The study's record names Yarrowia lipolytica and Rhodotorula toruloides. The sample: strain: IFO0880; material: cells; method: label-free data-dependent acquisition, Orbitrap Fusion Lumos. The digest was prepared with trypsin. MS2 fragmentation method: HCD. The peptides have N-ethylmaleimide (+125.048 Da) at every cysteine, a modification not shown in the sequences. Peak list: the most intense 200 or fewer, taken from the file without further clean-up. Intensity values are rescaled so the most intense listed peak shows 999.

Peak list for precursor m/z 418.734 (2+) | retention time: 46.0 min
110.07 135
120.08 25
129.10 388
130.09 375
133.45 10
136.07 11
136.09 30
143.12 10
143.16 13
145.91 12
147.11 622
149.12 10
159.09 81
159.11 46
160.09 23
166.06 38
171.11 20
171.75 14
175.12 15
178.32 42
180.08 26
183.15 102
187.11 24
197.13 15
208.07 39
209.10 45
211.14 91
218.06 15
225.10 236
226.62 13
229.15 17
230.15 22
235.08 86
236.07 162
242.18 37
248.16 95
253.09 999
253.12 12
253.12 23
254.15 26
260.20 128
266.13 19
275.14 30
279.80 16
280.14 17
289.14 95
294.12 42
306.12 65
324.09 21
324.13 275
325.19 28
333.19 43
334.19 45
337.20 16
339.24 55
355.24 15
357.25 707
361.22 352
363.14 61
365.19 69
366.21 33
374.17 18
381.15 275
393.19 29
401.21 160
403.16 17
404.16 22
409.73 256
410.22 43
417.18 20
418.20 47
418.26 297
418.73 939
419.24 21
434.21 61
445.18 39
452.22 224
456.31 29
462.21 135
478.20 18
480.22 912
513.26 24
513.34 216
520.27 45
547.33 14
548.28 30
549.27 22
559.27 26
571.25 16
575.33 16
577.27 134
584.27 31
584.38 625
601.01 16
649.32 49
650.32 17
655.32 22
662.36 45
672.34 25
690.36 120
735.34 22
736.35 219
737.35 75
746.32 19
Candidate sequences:
1) DHAGVPLK | 99%
Explained intensity: 78%
Backbone bonds with an ion: 7 of 7
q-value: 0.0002
Precursor neutral mass: 835.453 Da
Order taken from the database: none
Interpreted peaks: y1+ at 147.11; y2+ at 260.20; y3+ at 357.25; y4+ at 456.31; y5+ at 513.34; y6+ at 584.38; y7++ at 361.22; b2+ at 253.09; b3+ at 324.13; b4+ at 381.15; b5+ at 480.22; b6+ at 577.27; b6++ at 289.14; b7+ at 690.36; y1-H2O+ at 129.10; y1-NH3+ at 130.09; y2-H2O+ at 242.18; y3-H2O+ at 339.24; b2-H2O+ at 235.08; b3-H2O+ at 306.12; b4-H2O+ at 363.14; b5-H2O+ at 462.21; b6-H2O++ at 280.14; b7-H2O+ at 672.34; a2+ at 225.10; a5+ at 452.22; a6+ at 549.27; a7+ at 662.36; precursor-H2O++ at 409.73; precursor-NH3++ at 410.22; precursor++ at 418.73; internal-PL-CO at 183.15; internal-VP at 197.13; internal-HA at 209.10; internal-PL at 211.14; internal-GVP at 254.15; internal-AGVP at 325.19; internal-HAGV at 365.19; H immonium at 110.07; precursor++ isotope at 419.24